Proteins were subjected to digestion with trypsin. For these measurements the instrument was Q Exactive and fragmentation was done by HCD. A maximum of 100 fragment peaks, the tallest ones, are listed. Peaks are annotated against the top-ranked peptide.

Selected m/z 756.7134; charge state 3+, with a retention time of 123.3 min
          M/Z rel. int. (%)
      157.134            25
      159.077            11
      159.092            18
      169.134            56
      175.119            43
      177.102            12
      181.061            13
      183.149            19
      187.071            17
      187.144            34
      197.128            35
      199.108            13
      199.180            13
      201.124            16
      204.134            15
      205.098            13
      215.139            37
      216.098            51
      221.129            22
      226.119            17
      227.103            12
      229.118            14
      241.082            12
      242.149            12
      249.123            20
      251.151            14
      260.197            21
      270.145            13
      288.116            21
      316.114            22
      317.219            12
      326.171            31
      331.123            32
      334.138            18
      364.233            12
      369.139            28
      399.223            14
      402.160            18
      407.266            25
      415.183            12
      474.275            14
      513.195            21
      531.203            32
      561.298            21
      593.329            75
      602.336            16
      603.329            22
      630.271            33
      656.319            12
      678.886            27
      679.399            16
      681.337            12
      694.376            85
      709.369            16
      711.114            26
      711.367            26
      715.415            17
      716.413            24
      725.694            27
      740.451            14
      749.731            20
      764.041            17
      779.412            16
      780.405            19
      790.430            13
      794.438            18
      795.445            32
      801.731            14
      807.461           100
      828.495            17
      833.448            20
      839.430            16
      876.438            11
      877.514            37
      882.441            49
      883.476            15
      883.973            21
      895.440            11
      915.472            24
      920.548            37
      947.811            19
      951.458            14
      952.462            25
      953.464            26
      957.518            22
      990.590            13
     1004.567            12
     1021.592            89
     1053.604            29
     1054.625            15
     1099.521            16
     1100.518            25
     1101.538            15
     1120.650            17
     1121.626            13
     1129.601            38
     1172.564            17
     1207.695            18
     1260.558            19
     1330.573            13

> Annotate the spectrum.
260.197 (y2 +LK), 407.266 (y3 +F), 204.134 (y3²⁺), 593.329 (y5 +GE), 694.376 (y6 +T), 807.461 (y7 +L), 920.548 (y8 +L), 1021.592 (y9 +T), 1120.650 (y10 +V), 1207.695 (y11 +S), 216.098 (b2 +SQ), 331.123 (b3 +D), 402.160 (b4 +A), 531.203 (b5 +E), 630.271 (b6 +V), 790.430 (y7-NH3), 1004.567 (y9-NH3), 513.195 (b5-H2O), 1330.573 (b14-H2O), 288.116 (internal TGE), 316.114 (internal DAE), 334.138 (internal GEF), 415.183 (internal DAEV)

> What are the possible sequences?
SQDAEVGDGTTSVTLLTGEFLK
Chance of being right: 99%
Lower-ranked matches: -